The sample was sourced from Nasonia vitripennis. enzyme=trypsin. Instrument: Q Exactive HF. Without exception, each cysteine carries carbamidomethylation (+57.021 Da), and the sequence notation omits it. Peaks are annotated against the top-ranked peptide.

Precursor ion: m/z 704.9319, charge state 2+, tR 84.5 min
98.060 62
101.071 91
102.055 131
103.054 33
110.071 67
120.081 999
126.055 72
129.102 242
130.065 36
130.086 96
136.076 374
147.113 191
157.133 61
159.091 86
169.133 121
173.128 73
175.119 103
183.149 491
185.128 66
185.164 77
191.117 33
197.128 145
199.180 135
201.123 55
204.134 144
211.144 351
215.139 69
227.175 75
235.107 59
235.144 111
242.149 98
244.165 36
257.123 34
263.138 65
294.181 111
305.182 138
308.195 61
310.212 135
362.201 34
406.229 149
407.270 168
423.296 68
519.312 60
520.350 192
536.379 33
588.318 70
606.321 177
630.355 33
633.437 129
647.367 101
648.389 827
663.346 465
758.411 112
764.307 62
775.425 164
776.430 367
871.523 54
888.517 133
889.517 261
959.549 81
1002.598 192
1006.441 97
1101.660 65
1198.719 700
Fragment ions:
147.113,y1+
204.134,y2+
305.182,y3+
362.201,y4+
606.321,y6+
663.346,y7+
776.430,y8+
889.517,y9+
1002.598,y10+
1101.660,y11+
1198.719,y12+
648.389,y13++
211.144,b2+
308.195,b3+
520.350,b5+
633.437,b6+
129.102,y1-H2O+
130.086,y1-NH3+
588.318,y6-H2O+
183.149,a2+
169.133,internal-PV-CO
197.128,internal-PV
199.180,internal-LI-CO
227.175,internal-LI
294.181,internal-PPV
310.212,internal-PVL
423.296,internal-PVLI
536.379,internal-PVLIL
120.081,immonium F
Candidate peptides:
1. LPPVLILGPFGTGK (almost certain)
PTMs: none | Share of listed intensity explained: 69% | Protein match: RNA helicase (100680149, A0A7M7GCF6) | Measured neutral mass: 1407.849 Da
Looks chimeric with: VTTM[+15.9949]DAELEFAIQQITTGK, 3+, precursor 704.69. Ions: b2+ 201.123, y4+ 406.229, y5+ 519.312, b7+ 764.307, y7+ 775.425, y8+ 888.517, y9+ 959.549, b9+ 1006.441